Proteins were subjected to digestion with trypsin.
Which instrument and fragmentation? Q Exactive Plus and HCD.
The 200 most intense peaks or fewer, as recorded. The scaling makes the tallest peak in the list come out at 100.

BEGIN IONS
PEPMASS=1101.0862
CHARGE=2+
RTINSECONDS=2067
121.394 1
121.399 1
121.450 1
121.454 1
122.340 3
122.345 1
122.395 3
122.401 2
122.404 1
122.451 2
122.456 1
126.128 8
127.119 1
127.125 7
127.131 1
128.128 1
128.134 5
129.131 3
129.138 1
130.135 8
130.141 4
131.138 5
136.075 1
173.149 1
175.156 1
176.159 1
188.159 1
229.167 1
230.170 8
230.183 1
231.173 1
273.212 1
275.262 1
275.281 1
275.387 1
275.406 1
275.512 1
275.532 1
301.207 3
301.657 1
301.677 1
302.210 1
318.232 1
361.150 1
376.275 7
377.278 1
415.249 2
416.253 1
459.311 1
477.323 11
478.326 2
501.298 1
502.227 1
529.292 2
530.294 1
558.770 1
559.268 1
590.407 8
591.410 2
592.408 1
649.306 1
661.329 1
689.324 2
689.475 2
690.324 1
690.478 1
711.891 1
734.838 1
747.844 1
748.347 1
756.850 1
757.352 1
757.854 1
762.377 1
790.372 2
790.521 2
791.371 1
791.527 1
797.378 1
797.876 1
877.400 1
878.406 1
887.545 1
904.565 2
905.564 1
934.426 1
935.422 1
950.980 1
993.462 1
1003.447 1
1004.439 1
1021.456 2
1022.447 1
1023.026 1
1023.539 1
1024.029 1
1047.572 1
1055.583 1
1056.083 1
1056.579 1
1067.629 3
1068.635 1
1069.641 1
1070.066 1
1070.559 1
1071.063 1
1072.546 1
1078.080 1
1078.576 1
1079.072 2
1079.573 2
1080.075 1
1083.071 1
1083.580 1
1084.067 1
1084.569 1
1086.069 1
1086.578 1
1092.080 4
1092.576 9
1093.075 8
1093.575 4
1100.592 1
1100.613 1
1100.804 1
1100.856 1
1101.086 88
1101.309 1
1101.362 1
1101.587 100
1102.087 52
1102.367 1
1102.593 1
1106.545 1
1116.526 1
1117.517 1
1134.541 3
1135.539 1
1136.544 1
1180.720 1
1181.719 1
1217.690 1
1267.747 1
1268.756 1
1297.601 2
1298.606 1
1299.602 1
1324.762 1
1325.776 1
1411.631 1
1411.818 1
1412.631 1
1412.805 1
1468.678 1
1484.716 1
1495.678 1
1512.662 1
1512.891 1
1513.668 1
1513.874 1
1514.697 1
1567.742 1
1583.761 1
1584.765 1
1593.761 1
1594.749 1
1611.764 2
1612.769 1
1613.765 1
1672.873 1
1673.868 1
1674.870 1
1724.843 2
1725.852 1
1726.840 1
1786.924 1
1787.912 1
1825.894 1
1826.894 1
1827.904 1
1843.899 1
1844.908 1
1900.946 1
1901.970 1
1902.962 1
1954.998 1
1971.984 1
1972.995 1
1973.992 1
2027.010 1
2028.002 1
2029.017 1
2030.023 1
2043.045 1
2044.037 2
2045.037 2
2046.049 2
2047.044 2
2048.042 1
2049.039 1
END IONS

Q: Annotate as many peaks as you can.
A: 376.275 -> y1+; 477.323 -> y2+; 590.407 -> y3+; 689.475 -> y4+; 790.521 -> y5+; 904.565 -> y6+; 1067.629 -> y7+; 1180.720 -> y8+; 1267.747 -> y9+; 1324.762 -> y10+; 1672.873 -> y13+; 1786.924 -> y14+; 1900.946 -> y15+; 950.980 -> y15++; 301.207 -> b1+; 415.249 -> b2+; 529.292 -> b3+; 689.324 -> b4+; 790.372 -> b5+; 877.400 -> b6+; 934.426 -> b7+; 1021.456 -> b8+; 1134.541 -> b9+; 1297.601 -> b10+; 1411.631 -> b11+; 1611.764 -> b13+; 1724.843 -> b14+; 1825.894 -> b15+; 459.311 -> y2-H2O+; 887.545 -> y6-NH3+; 1003.447 -> b8-H2O+; 1116.526 -> b9-H2O+; 1495.678 -> b12-NH3+; 1593.761 -> b13-H2O+; 1594.749 -> b13-NH3+; 273.212 -> a1+; 501.298 -> a3+; 661.329 -> a4+; 762.377 -> a5+; 993.462 -> a8+; 1106.545 -> a9+; 1583.761 -> a13+; 1092.080 -> parent-H2O++; 1092.576 -> parent-NH3++; 1101.086 -> parent++; 136.075 -> imm Y; 230.170 -> intact tag; 126.128 -> reporter; 127.119 -> reporter; 127.125 -> reporter; 127.131 -> reporter; 128.128 -> reporter; 128.134 -> reporter; 129.131 -> reporter; 129.138 -> reporter; 130.135 -> reporter; 130.141 -> reporter; 131.138 -> reporter; 231.173 -> intact tag M+1; 302.210 -> b1+ M+1; 377.278 -> y1+ M+1; 416.253 -> b2+ M+1; 478.326 -> y2+ M+1; 530.294 -> b3+ M+1; 591.410 -> y3+ M+1; 592.408 -> y3+ M+2; 690.324 -> b4+ M+1; 690.478 -> y4+ M+1; 791.371 -> b5+ M+1; 791.527 -> y5+ M+1; 878.406 -> b6+ M+1; 905.564 -> y6+ M+1; 935.422 -> b7+ M+1; 1068.635 -> y7+ M+1; 1069.641 -> y7+ M+2; 1093.075 -> parent-NH3++ M+1; 1093.575 -> parent-NH3++ M+2; 1101.587 -> parent++ M+1; 1102.087 -> parent++ M+2; 1102.593 -> parent++ M+3; 1135.539 -> b9+ M+1; 1136.544 -> b9+ M+2; 1181.719 -> y8+ M+1; 1268.756 -> y9+ M+1; 1298.606 -> b10+ M+1; 1299.602 -> b10+ M+2; 1325.776 -> y10+ M+1; 1412.631 -> b11+ M+1; 1584.765 -> a13+ M+1; 1612.769 -> b13+ M+1; 1613.765 -> b13+ M+2; 1673.868 -> y13+ M+1; 1674.870 -> y13+ M+2; 1725.852 -> b14+ M+1; 1826.894 -> b15+ M+1; 1827.904 -> b15+ M+2

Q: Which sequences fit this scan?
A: [TMT6plex]-ANNC[Carbamidomethyl]TSGSIYNTVITK[TMT6plex]
Confidence in the match: 99%
Close rivals: nothing close

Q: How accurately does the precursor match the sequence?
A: With a calculated m/z of 1101.0855, the error comes to +0.7 ppm.

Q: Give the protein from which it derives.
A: CTP synthase (pyrG, A0A6P1ZC07), residues 87 to 102.

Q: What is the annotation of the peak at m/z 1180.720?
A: m/z 1180.720 corresponds to y8+, i.e. the last 8 residues (IYNTVITK), charge 1+.